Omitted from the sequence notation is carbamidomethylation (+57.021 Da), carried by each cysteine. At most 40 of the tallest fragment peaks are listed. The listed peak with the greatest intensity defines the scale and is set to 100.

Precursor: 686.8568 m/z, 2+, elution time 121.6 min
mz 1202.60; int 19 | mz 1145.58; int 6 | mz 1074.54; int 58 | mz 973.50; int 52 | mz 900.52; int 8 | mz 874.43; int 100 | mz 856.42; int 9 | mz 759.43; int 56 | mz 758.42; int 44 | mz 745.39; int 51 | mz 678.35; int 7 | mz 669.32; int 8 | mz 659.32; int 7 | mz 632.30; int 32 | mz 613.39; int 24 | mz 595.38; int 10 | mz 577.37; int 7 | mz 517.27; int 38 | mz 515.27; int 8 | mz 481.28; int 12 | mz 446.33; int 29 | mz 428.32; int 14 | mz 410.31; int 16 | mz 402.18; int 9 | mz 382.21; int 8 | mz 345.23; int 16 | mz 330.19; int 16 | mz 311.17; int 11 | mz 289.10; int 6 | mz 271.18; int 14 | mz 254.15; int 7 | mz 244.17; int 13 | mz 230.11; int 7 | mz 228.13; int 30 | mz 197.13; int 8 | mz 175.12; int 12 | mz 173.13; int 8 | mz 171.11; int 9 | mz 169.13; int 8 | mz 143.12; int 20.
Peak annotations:
143.12	a2
171.11	b2
175.12	y1
228.13	b3
230.11	internal-GAT
345.23	y3
382.21	b5-H2O
481.28	b6-H2O
517.27	y5
632.30	y6
678.35	precursor-NH3²⁺
745.39	y7
856.42	y8-H2O
874.43	y8
973.50	y9
1074.54	y10
1145.58	y11
1202.60	y12
Candidate sequences:
1. GLGATVELDGDVAR, probability 0.99
Modified residues: none
Elemental formula: C57H97N17O22
Mass error: -0.3 ppm
Bond coverage: 10 of 13
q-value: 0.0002
Residues the ladder does not order: G1-L2, G10-D11, V12-A13

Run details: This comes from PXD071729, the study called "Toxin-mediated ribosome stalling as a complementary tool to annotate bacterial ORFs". The sample was obtained from Mycobacterium tuberculosis H37Rv. The protein sample was treated with trypsin for digestion. The spectra were recorded on Orbitrap Eclipse.